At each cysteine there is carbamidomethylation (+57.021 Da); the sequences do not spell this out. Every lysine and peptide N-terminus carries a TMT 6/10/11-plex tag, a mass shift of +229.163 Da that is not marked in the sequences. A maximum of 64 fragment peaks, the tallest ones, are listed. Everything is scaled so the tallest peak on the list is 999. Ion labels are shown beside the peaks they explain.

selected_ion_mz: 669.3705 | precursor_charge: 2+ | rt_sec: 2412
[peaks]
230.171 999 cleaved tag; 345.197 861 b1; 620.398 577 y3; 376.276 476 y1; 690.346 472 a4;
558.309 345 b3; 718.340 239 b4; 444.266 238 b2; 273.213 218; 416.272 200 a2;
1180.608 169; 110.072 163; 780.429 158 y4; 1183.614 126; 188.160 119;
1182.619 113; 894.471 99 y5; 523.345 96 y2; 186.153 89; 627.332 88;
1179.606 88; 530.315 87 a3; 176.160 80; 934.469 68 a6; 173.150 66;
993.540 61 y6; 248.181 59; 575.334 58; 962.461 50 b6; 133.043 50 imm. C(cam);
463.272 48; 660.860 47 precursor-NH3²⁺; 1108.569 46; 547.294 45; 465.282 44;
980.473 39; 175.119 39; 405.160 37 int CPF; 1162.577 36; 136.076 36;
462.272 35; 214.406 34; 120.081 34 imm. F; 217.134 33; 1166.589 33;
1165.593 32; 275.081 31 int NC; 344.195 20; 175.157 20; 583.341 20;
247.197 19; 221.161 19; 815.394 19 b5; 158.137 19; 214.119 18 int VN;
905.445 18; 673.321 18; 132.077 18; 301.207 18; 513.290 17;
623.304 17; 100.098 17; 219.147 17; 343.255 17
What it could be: {"DVNCPFK": "99%"}
Modified residues: only the fixed ones
Calculated mass: 1336.7215 Da
Mass error: +3.7 ppm
Matched intensity: 70%
Backbone bonds with an ion: 6 of 6
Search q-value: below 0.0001
Protein match: RNA transcription, translation and transport factor protein (RTRAF, Q9CQE8)
Species: Mus musculus

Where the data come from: The biological material was derived from Mus musculus. The sample: material: skeletal muscle. Peptides were produced with trypsin as the protease. Mass spectrometer used: Q Exactive HF.